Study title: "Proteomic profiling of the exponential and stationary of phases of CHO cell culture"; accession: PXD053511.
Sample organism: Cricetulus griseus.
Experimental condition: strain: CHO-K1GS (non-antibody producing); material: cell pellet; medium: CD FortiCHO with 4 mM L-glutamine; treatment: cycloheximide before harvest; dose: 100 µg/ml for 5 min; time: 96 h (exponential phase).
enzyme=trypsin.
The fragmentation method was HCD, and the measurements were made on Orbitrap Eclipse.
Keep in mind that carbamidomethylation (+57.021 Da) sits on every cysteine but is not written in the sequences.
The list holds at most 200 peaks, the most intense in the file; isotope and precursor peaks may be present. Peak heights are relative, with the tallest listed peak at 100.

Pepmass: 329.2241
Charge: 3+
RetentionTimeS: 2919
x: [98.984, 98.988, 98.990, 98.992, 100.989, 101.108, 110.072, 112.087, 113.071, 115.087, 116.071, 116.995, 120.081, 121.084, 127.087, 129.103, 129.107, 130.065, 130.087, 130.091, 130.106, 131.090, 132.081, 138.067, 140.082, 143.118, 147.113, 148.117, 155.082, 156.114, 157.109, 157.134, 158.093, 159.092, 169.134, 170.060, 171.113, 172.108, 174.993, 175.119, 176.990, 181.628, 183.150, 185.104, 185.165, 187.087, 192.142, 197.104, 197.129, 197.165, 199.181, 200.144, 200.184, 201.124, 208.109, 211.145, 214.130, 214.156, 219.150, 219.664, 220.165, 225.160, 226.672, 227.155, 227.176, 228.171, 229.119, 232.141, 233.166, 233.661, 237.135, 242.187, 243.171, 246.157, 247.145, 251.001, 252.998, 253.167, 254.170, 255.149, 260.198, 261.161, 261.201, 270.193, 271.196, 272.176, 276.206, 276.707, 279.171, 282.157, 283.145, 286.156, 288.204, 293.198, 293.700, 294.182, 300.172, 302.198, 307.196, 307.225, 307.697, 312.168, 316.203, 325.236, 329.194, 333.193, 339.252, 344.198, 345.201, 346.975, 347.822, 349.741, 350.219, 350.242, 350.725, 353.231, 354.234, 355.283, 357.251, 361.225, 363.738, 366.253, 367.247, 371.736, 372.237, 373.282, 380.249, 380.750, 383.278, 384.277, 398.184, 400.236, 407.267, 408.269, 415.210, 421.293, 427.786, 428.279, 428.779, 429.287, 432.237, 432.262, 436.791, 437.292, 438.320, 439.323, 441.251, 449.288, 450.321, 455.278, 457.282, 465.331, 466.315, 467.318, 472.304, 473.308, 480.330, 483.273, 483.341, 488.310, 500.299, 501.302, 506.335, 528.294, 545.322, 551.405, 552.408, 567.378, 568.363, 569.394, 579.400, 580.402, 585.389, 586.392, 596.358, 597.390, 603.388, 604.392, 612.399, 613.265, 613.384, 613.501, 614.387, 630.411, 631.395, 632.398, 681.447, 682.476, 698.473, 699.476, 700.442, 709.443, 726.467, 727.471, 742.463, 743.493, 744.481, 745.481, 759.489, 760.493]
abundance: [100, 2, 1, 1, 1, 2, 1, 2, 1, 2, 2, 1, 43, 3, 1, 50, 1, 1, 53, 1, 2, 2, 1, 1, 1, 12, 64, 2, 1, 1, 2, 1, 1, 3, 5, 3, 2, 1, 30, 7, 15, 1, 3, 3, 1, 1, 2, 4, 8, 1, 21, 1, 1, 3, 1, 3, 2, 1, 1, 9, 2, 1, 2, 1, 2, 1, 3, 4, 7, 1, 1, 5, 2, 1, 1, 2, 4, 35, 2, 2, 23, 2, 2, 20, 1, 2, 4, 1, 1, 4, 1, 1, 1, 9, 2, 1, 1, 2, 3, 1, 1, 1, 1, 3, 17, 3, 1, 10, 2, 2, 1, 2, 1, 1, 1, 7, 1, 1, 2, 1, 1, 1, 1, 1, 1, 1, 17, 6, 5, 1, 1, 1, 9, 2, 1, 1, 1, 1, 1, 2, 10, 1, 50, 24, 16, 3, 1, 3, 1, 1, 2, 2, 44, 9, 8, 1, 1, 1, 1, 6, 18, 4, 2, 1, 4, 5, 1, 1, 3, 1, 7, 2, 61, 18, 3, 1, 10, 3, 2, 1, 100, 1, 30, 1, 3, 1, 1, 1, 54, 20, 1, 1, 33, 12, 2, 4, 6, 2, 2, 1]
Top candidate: IIRPVFLK
Est. probability: 0.99
Mods: none
Elemental formula: C49H84N12O9
Share of listed intensity explained: 48%
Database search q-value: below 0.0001
What each peak is: 147.113 y1 | 260.198 y2 | 407.267 y3 | 506.335 y4 | 603.388 y5 | 302.198 y5^2 | 759.489 y6 | 380.249 y6^2 | 436.791 y7^2 | 227.176 b2 | 383.278 b3 | 192.142 b3^2 | 480.330 b4 | 579.400 b5 | 726.467 b6 | 363.738 b6^2 | 129.103 y1-H2O | 130.087 y1-NH3 | 242.187 y2-H2O | 243.171 y2-NH3 | 742.463 y6-NH3 | 371.736 y6-NH3^2 | 428.279 y7-NH3^2 | 366.253 b3-NH3 | 709.443 b6-NH3 | 199.181 a2 | 355.283 a3 | 551.405 a5 | 698.473 a6 | 344.198 internal PVF | 353.231 internal RPV | 367.247 internal IRP | 457.282 internal PVFL | 466.315 internal IRPV | 500.299 internal RPVF | 101.108 imm K | 112.087 imm R-NH3 | 120.081 imm F | 121.084 imm F 13C | 131.090 y1-NH3 13C | 148.117 y1 13C | 200.184 a2 13C | 261.201 y2 13C | 345.201 internal PVF 13C | 354.234 internal RPV 13C | 372.237 y6-NH3^2 13C | 380.750 y6^2 13C | 384.277 b3 13C | 408.269 y3 13C | 428.779 y7-NH3^2 13C | 437.292 y7^2 13C | 467.318 internal IRPV 13C | 501.302 internal RPVF 13C | 552.408 a5 13C | 580.402 b5 13C | 604.392 y5 13C | 699.476 a6 13C | 727.471 b6 13C | 760.493 y6 13C